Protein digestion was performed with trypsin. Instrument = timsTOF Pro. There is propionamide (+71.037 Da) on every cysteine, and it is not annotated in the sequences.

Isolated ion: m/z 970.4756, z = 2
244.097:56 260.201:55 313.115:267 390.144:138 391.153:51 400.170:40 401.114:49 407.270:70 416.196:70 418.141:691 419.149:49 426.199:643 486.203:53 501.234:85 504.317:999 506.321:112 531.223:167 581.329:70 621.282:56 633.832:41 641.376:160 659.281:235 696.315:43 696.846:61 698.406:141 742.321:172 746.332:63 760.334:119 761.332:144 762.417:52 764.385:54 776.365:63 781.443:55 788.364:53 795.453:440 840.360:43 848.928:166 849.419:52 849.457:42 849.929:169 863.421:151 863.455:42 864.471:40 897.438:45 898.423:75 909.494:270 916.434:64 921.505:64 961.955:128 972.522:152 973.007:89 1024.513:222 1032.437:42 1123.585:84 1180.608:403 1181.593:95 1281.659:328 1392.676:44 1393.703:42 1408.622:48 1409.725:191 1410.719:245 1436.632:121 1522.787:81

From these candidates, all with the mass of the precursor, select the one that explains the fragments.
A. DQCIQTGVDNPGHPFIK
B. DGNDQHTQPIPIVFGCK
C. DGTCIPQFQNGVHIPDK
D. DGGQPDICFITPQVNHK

A
Compare the matched b and y ions: 21 for A, 0 for B, 0 for C and 0 for D.

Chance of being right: 99%
Assignments:
244.10 b2
260.20 y2
390.14 a3
401.11 b3-NH3
407.27 y3
416.20 int(QCI)
418.14 b3
426.20 int(VDNP)
504.32 y4
531.22 b4
641.38 y5
659.28 b5
696.85 y13-NH3^2
698.41 y6
742.32 b6-H2O
760.33 b6
795.45 y7
848.93 y15^2
898.42 b8-H2O
909.49 y8
916.43 b8
961.96 parent-NH3^2
1024.51 y9
1123.59 y10
1180.61 y11
1281.66 y12
1392.68 y13-NH3
1408.62 a13
1409.73 y13
1410.72 y13 13C
1436.63 b13
1522.79 y14